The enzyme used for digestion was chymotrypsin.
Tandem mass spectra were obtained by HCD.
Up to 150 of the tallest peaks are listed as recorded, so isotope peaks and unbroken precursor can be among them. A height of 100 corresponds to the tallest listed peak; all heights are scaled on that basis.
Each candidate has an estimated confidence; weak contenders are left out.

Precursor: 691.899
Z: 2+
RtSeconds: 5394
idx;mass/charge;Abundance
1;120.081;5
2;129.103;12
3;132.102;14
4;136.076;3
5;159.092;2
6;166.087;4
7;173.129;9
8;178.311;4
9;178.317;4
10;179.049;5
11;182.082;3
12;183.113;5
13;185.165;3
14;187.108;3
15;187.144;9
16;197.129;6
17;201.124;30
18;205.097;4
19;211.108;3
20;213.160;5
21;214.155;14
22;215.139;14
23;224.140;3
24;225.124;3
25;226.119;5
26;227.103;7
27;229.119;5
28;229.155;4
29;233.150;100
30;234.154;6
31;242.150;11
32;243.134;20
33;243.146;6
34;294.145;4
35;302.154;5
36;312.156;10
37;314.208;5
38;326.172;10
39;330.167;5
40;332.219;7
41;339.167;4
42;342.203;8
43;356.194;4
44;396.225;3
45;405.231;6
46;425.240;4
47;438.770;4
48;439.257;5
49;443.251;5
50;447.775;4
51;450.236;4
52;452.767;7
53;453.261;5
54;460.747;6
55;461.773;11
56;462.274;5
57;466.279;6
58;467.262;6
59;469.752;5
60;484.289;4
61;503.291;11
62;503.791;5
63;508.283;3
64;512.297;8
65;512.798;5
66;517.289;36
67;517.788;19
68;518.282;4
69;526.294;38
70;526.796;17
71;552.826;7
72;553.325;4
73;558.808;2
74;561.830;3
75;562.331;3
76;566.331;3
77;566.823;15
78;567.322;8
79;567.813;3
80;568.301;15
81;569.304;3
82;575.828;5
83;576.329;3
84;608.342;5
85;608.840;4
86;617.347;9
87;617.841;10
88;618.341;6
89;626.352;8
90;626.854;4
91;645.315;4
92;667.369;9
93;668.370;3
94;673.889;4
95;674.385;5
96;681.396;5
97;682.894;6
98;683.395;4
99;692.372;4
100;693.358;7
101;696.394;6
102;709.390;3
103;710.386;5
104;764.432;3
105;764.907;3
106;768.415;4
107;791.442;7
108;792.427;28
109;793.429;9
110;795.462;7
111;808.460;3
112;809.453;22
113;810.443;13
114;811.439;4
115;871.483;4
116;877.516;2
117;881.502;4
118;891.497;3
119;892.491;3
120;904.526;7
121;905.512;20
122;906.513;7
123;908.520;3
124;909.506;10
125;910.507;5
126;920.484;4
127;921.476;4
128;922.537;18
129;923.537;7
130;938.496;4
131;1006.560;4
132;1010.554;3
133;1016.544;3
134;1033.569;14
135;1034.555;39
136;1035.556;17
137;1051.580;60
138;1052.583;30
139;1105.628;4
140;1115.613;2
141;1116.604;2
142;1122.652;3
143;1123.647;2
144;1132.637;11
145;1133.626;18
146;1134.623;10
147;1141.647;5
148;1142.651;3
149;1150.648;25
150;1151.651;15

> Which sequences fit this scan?
QLNKPEVLEVTL, probability 0.99

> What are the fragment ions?
m/z 132.102: y1
m/z 173.129: int(VT-CO)
m/z 183.113: int(VT-H2O)
m/z 185.165: int(VL-CO)
m/z 201.124: int(VT)
m/z 211.108: int(EV-H2O)
m/z 213.160: int(VL)
m/z 214.155: a2
m/z 215.139: y2-H2O
m/z 224.140: b2-H2O
m/z 225.124: b2-NH3
m/z 227.103: int(PE)
m/z 229.119: int(EV)
m/z 233.150: y2
m/z 234.154: y2 iso1
m/z 242.150: b2
m/z 243.134: int(LE)
m/z 243.146: int(NK)
m/z 312.156: int(EVT-H2O)
m/z 314.208: y3-H2O
m/z 326.172: int(PEV)
m/z 330.167: int(EVT)
m/z 332.219: y3
m/z 339.167: b3-NH3
m/z 342.203: int(EVL)
m/z 356.194: b3
m/z 396.225: b7-H2O²⁺
m/z 405.231: b7²⁺
m/z 439.257: int(PEVL)
m/z 443.251: y4-H2O
m/z 452.767: b8-H2O²⁺
m/z 453.261: b8-NH3²⁺
m/z 461.773: b8²⁺
m/z 462.274: b8²⁺ iso1
m/z 466.279: b4-H2O
m/z 467.262: b4-NH3
m/z 484.289: b4
m/z 517.289: b9-H2O²⁺
m/z 517.788: b9-H2O²⁺ iso1
m/z 526.294: b9²⁺
m/z 526.796: b9²⁺ iso1
m/z 566.823: b10-H2O²⁺
m/z 567.322: b10-H2O²⁺ iso1
m/z 568.301: int(PEVLE)
m/z 569.304: int(PEVLE) iso1
m/z 575.828: b10²⁺
m/z 576.329: b10²⁺ iso1
m/z 617.347: b11-H2O²⁺
m/z 617.841: b11-NH3²⁺
m/z 618.341: b11-NH3²⁺ iso1
m/z 626.352: b11²⁺
m/z 626.854: b11²⁺ iso1
m/z 667.369: int(PEVLEV)
m/z 668.370: int(PEVLEV) iso1
m/z 682.894: precursor-H2O²⁺
m/z 683.395: precursor-H2O²⁺ iso1
m/z 710.386: b6
m/z 791.442: b7-H2O
m/z 792.427: b7-NH3
m/z 793.429: b7-NH3 iso1
m/z 809.453: b7
m/z 881.502: y8-H2O
m/z 904.526: b8-H2O
m/z 905.512: b8-NH3
m/z 906.513: b8-NH3 iso1
m/z 922.537: b8
m/z 923.537: b8 iso1
m/z 1033.569: b9-H2O
m/z 1034.555: b9-NH3
m/z 1035.556: b9-NH3 iso1
m/z 1051.580: b9
m/z 1052.583: b9 iso1
m/z 1122.652: a10
m/z 1123.647: a10 iso1
m/z 1132.637: b10-H2O
m/z 1133.626: b10-NH3
m/z 1134.623: b10-NH3 iso1
m/z 1141.647: y10
m/z 1142.651: y10 iso1
m/z 1150.648: b10
m/z 1151.651: b10 iso1

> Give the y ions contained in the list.
y1, y2, y3 and y10.

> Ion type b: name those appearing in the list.
b2, b3, b4, b6, b7, b8, b9, b10 and b11.